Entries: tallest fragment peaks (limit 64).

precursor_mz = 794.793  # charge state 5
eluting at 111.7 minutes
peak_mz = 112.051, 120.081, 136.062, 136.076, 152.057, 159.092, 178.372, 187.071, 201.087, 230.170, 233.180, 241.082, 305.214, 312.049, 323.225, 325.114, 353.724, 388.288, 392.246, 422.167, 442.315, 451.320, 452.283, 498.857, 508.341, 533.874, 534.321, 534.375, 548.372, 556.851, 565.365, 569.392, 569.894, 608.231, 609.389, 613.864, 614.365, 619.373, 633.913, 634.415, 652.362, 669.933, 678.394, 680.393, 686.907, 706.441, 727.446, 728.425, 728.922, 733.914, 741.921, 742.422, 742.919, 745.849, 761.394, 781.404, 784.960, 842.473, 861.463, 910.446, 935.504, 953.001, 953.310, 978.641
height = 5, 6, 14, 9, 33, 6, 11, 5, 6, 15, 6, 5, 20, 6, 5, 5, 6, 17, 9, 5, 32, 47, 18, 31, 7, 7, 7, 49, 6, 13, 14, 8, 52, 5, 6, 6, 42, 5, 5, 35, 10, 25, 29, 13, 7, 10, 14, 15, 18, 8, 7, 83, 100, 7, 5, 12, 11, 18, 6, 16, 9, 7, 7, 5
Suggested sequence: [+304.2071]-FIDK[+304.2071]DQQPS[+79.9663]GS[+79.9663]EGEDDDAEAALK[+304.2071]K[+304.2071], probability 99%
Bond coverage: 18 of 23
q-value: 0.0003
Protein match: THUMP domain-containing protein 1 (Thumpd1, Q99J36)
Protein positions: 78-101
Organism: Mus musculus
Precursor neutral mass: 3968.929 Da
Order not fixed by the main ion series: P8-E12, G13-E14
Marked peaks: F immonium = 120.081 | int. EG = 187.071 | int. AE = 201.087 | whole tag = 305.214 | y2++ = 442.315 | y1 = 451.320 | b1 = 452.283 | y3++ = 498.857 | y4++ = 534.375 | b4++ = 556.851 | b2 = 565.365 | y5++ = 569.894 | b5++ = 614.365 | y6++ = 634.415 | y7++ = 669.933 | b6++ = 678.394 | b3 = 680.393 | y8++ = 727.446 | b7-NH3++ = 733.914 | b7++ = 742.422 | b7++ isotope = 742.919 | y9++ = 784.960 | y10++ = 842.473 | y12++ = 935.504

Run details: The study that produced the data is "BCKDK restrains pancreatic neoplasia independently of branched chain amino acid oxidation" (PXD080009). The sample comes from Mus musculus. Sample details: material: pancreas tissue; extract: phosphopeptide enrichment (Fe-NTA). Protease: trypsin. Acquired on Orbitrap Fusion Lumos with HCD.